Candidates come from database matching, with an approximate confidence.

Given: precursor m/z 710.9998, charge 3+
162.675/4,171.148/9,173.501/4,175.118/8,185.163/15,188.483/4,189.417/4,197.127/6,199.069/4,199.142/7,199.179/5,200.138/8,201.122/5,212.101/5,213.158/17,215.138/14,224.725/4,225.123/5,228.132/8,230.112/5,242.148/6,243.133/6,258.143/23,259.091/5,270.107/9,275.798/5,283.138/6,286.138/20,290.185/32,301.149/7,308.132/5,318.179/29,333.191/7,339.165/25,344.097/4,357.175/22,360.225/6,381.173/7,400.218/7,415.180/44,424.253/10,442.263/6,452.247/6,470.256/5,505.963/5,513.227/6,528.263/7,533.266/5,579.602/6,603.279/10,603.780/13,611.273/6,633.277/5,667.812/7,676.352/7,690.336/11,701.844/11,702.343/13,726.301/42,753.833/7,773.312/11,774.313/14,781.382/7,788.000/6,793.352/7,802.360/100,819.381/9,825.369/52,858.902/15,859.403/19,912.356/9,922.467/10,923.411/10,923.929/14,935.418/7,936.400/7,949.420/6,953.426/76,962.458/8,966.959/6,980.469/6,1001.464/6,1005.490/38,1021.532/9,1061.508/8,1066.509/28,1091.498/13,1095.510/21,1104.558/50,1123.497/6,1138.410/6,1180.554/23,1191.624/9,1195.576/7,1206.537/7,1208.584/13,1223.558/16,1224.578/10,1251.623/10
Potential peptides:
1) [Carbamidomethyl]-VEELPGDSGVEFTHDESVK (speculative, 35%)
2) VE[Carbamidomethyl]ELPGDSGVEFTHDESVK (speculative, 5%)
These differ only in where the modification sits.
Peaks accounted for for the first candidate: 962.46 (y8); 1091.50 (y9); 667.81 (y12^2); 753.83 (y14^2); 802.36 (y15^2); 858.90 (y16^2); 286.14 (b2); 415.18 (b3); 528.26 (b4); 793.35 (y15-H2O^2); 258.14 (a2); 270.11 (internal-PGD); 513.23 (internal-PGDSGV); 859.40 (y16^2+i)

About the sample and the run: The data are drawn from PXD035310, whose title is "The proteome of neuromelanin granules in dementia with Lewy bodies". Origin (species): Homo sapiens. Exploratory study of the proteome of neuromelanin granules and the surrounding substantia nigra tissue, isolated by laser microdissection from post-mortem brains of dementia with Lewy bodies cases and healthy controls. Global label-free data-dependent proteomics was validated by targeted parallel reaction monitoring. Protein cleavage by trypsin. Tandem mass spectra were obtained on Orbitrap Fusion Lumos by means of HCD fragmentation.